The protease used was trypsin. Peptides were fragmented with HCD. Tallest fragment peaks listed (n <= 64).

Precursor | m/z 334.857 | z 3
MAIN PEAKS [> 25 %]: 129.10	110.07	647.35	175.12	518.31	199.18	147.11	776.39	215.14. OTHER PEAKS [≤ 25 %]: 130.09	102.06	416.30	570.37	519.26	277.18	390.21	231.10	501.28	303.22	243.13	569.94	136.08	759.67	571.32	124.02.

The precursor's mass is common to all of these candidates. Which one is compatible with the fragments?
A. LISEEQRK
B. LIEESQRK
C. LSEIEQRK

B, which is LIEESQRK.

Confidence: 99%
Explained peaks:
- Imm-E, 102.06
- y1-H2O, 129.10
- y1-NH3, 130.09
- y1, 147.11
- a2, 199.18
- y2, 303.22
- y4-NH3, 501.28
- y4, 518.31
- y5, 647.35
- y6, 776.39